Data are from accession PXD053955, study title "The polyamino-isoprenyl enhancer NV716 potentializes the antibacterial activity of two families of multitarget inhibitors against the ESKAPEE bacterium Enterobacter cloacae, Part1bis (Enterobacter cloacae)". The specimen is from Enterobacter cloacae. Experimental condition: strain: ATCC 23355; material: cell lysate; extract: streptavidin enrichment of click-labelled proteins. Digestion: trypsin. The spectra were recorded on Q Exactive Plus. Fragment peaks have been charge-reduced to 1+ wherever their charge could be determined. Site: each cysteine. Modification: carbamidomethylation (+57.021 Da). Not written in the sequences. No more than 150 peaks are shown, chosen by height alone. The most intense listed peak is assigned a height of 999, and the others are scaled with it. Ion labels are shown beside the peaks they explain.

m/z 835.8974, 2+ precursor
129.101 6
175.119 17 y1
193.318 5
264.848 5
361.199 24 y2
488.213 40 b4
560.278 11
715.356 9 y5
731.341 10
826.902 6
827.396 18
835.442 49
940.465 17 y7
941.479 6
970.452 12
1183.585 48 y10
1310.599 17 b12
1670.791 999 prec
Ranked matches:
1. SREDGSVPQPQEWR - 90%
Molecular formula: C70H107N23O25; Matched intensity: 90%; Bonds covered: 5 of 13; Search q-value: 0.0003; Protein: Gfo/Idh/MocA family oxidoreductase (HWQ14_13500, A0A7H8UFD8); Residues: 170-183